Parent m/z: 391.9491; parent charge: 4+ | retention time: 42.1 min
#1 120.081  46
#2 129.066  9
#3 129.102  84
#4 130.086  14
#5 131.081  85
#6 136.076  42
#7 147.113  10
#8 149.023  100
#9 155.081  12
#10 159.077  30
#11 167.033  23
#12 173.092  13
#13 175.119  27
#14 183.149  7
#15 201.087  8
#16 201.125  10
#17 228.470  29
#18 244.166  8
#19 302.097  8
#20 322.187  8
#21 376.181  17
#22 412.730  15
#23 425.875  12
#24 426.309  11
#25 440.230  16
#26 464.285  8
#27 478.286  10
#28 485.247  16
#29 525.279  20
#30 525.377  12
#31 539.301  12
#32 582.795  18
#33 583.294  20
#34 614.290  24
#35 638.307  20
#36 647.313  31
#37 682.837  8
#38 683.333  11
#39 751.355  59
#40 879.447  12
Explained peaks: imm. F = 120.081 | internal SA-28 = 131.081 | imm. Y = 136.076 | internal SA = 159.077 | internal AE-28 = 173.092 | y1 = 175.119 | internal AE = 201.087 | b2 = 201.125 | a3 = 244.166 | internal EDG = 302.097 | y2 = 322.187 | y5^2 = 376.181 | y6^2 = 440.230 | y3 = 485.247 | y8^2 = 525.279 | y9^2 = 582.795 | y9^2 M+1 = 583.294 | y4 = 614.290 | y10-18^2 = 638.307 | y10^2 = 647.313 | y11^2 = 682.837 | y11^2 M+1 = 683.333 | y5 = 751.355 | y6 = 879.447
Top hit: ISAEDGLKHEYFR - 99%
PTMs: none | Formula: C70H105N19O22 | Calculated monoisotopic mass: 1563.7682 Da | Precursor mass error: -0.5 ppm | Intensity explained: 60% | Bonds covered: 10 of 12 | Measured neutral mass: 1563.767 Da | Residues the ladder does not order: I1-S2, G6-L7

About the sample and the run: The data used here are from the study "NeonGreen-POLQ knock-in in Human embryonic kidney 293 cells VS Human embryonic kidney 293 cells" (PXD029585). The sample is from Homo sapiens. Sample conditions: strain: HEK-293T; material: nuclear extract; extract: mNeonGreen-Trap immunoprecipitation. The protease used was trypsin. Setup: Orbitrap Exploris 480, HCD.